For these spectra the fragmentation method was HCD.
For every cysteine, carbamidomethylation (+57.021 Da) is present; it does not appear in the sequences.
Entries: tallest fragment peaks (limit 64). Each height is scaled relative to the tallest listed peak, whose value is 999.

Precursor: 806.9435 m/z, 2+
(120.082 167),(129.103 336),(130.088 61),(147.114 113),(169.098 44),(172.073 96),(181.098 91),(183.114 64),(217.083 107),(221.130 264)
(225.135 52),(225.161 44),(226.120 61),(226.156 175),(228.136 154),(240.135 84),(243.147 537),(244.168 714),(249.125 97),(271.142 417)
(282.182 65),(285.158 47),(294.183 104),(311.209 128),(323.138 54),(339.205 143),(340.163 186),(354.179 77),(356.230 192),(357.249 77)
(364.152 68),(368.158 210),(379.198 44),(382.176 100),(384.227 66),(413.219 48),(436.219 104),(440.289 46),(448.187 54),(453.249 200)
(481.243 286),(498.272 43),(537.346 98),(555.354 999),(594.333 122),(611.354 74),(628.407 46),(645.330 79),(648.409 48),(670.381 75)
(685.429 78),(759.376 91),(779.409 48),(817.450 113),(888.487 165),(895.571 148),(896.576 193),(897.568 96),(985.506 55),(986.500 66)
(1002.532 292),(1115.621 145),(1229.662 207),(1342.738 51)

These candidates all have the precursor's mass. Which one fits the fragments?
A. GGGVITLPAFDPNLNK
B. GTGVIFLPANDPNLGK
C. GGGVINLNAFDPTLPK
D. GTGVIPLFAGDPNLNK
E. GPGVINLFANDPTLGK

The answer is GGGVINLNAFDPTLPK, option C.

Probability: 99%
Fragment annotation:
* 147.11 = y1 +K
* 244.17 = y2 +P
* 357.25 = y3 +L
* 555.35 = y5 +PT
* 670.38 = y6 +D
* 817.45 = y7 +F
* 888.49 = y8 +A
* 1002.53 = y9 +N
* 1115.62 = y10 +L
* 1229.66 = y11 +N
* 1342.74 = y12 +I
* 172.07 = b3 +GGG
* 271.14 = b4 +V
* 384.23 = b5 +I
* 498.27 = b6 +N
* 611.35 = b7 +L
* 129.10 = y1-H2O
* 130.09 = y1-NH3
* 226.16 = y2-H2O
* 440.29 = y4-H2O
* 537.35 = y5-H2O
* 985.51 = y9-NH3
* 481.24 = b6-NH3
* 594.33 = b7-NH3
* 779.41 = b9-NH3
* 243.15 = a4
* 356.23 = a5
* 228.14 = internal IN
* 413.22 = internal NLNA
* 448.19 = internal NAFD
* 120.08 = F immonium
* 986.50 = y9-NH3 13C